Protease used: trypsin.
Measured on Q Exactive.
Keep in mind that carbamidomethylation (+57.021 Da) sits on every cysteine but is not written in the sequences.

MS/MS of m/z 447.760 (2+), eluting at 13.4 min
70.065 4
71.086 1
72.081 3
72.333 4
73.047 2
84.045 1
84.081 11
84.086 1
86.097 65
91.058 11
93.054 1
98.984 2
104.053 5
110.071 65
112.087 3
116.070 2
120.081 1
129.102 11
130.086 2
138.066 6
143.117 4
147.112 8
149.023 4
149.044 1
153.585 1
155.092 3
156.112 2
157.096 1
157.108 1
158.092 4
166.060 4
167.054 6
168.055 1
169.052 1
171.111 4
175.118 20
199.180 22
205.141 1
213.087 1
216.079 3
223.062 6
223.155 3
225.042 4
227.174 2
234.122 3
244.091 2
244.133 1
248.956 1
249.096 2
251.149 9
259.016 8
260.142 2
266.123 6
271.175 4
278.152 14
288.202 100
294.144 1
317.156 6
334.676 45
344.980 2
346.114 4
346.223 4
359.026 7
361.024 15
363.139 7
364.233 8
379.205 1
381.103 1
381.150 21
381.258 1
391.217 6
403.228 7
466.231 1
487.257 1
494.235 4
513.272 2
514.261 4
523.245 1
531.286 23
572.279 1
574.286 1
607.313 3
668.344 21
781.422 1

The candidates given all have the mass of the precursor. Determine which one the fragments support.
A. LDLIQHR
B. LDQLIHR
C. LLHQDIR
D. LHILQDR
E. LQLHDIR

C. Matched b and y fragment ions: 3 for A, 3 for B, 11 for C, 6 for D and 6 for E.

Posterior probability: 99%
Assigned peaks:
84.045,imm. Q-NH3
86.097,imm. L/I
110.071,imm. H
112.087,imm. R-NH3
157.108,y1-H2O
158.092,y1-NH3
175.118,y1
199.180,a2
223.155,int(LH-CO)
227.174,b2
244.091,int(QD)
251.149,int(LH)
266.123,int(HQ)
271.175,y2-NH3
288.202,y2
334.676,y5++
346.223,b3-H2O
364.233,b3
379.205,int(LHQ)
381.150,int(HQD)
391.217,y6++
403.228,y3
494.235,int(LHQD)
513.272,y4-H2O
514.261,y4-NH3
531.286,y4
607.313,b5
668.344,y5
781.422,y6